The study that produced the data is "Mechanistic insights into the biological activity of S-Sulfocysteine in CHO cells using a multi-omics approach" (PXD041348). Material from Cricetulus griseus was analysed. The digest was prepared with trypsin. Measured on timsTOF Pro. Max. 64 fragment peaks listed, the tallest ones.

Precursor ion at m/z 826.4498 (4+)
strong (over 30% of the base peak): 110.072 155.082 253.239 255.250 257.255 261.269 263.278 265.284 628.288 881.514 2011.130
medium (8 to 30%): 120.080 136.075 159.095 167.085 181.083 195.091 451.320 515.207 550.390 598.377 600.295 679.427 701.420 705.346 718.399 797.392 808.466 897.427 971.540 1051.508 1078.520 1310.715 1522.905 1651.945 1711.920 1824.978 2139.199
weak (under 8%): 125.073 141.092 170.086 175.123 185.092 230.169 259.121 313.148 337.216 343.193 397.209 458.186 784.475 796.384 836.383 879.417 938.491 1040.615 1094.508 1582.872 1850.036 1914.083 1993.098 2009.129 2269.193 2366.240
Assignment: (+42.01)-MFHGIPATPGIGAPGNK(+304.21)PELYEEVK(+304.21) (firm)
Modifications: acetylation on the N-terminus, a TMTpro tag on K17 and a TMTpro tag on K25
Formula: C139[13C]14H238N32[15N]4O42S
Calculated monoisotopic mass: 3301.7666 Da
Mass error: +1.1 ppm
Intensity explained: 30%
Backbone bonds with an ion: 15 of 24
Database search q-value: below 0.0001
Protein match: Vacuolar protein sorting-associated protein 28 homolog (Vps28, G3HWL5)
Residues: 1-25
Organism: Cricetulus griseus
Observed mass: 3301.770 Da
Order taken from the database: M1-H3, P6-A7, P9-G10, G12-A13, G15-K17, P18-L20
Explained peaks: 110.072 = imm(H); 120.080 = imm(F); 136.075 = imm(Y); 451.320 = y1; 458.186 = b3; 515.207 = b4; 550.390 = y2; 600.295 = a5; 628.288 = b5; 679.427 = y3; 796.384 = b7; 808.466 = y4; 879.417 = b8-H2O; 897.427 = b8; 971.540 = y5; 1051.508 = b10; 1310.715 = y8; 1914.083 = y11; 1993.098 = b17; 2011.130 = y12; 2139.199 = y14